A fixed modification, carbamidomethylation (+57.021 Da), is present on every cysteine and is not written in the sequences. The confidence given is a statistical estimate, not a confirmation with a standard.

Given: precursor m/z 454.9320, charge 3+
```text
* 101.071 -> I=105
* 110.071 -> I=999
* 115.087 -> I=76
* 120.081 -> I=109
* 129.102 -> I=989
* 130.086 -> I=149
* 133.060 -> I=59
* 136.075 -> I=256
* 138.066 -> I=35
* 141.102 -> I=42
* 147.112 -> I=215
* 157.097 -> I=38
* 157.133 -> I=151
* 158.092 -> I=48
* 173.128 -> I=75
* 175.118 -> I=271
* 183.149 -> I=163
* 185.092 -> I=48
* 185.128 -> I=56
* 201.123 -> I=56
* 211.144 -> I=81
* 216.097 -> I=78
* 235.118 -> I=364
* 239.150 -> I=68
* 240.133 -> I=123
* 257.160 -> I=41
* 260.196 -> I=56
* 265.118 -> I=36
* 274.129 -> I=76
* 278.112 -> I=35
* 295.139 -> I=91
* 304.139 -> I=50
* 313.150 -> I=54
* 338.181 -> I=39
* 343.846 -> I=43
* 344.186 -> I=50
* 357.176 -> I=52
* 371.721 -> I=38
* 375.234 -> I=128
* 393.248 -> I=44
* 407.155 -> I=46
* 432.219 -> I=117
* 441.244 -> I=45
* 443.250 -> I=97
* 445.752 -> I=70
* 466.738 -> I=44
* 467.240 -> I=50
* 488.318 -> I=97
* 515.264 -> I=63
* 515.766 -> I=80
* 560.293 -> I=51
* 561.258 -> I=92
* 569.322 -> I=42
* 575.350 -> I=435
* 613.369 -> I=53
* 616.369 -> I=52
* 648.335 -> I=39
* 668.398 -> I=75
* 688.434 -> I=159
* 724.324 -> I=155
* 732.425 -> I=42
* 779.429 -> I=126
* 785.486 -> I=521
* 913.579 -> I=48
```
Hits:
1) HPSQKPLSITVR: very high
PTMs: none; Chemical formula: C60H103N19O17; Error: -2.8 ppm; Share of listed intensity explained: 52%; Bonds covered: 9 of 11; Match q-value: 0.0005; From protein: Complement C3 (C3, P01024); Location: 414-425; Taxon: Homo sapiens; Measured neutral mass: 1361.774 Da; Termini: one end was not made by the enzyme
Peak labels:
101.07  immonium Q
110.07  immonium H
157.10  PS-CO internal
158.09  y1-NH3
173.13  LS-CO internal
175.12  y1
183.15  PL-CO internal
185.09  PS internal
201.12  LS internal
211.14  PL internal
216.10  SQ internal
235.12  b2
257.16  y2-NH3
295.14  PSQ-H2O internal
304.14  b3-H2O
313.15  PSQ internal
338.18  b6²⁺
375.23  y3
393.25  y7²⁺
441.24  PSQK internal
488.32  y4
560.29  b5-H2O
575.35  y5
613.37  y11²⁺
688.43  y6
785.49  y7
913.58  y8

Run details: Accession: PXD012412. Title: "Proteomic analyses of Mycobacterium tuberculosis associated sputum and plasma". Organisms in this study: Mycobacterium tuberculosis and Homo sapiens. The enzyme used for digestion was trypsin. The spectra come from Q Exactive, and fragmentation was by HCD.